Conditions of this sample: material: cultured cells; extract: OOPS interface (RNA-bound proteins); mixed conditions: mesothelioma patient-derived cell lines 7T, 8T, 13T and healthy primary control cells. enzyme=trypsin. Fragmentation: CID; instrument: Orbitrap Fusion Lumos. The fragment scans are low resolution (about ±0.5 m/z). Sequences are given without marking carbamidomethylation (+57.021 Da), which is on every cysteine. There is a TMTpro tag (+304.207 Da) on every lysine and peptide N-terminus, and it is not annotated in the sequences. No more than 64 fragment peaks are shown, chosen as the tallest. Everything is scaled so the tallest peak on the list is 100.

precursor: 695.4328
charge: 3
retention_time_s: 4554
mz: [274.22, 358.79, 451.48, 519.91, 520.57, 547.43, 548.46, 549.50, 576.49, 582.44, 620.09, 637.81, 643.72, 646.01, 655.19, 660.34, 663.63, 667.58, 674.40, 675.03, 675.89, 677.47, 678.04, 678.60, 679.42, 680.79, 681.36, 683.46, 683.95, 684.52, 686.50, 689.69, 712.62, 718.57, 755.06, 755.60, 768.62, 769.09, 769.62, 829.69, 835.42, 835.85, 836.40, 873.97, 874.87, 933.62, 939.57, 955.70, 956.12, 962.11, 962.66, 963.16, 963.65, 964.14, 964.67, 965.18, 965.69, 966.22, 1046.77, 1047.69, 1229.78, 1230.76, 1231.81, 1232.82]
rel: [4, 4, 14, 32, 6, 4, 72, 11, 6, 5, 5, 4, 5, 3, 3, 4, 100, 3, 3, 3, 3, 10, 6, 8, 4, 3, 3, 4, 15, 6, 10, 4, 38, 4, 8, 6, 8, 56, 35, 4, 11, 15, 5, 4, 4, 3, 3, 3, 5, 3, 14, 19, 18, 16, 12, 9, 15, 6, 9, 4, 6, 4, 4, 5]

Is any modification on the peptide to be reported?
No, there is none to report.

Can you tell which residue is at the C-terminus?
Lysine, symbol K.

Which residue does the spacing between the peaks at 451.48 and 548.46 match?
The spacing comes out at 96.98. That corresponds to proline (P), residue mass 97.05.

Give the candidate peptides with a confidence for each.
SKVDISQGIPK (99%)

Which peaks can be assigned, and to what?
y1 451.48 | b4(2+) 519.91 | y2 548.46 | y2 M+1 549.50 | b5(2+) 576.49 | b6(2+) 620.09 | b7(2+) 683.95 | b8(2+) 712.62 | y4 718.57 | b9(2+) 769.09 | y6 933.62 | y7 1046.77 | y7 M+1 1047.69

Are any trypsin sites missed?
Missed sites: 1, after K2.

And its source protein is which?
60S ribosomal export protein NMD3 (NMD3, Q96D46), residues 38 to 48.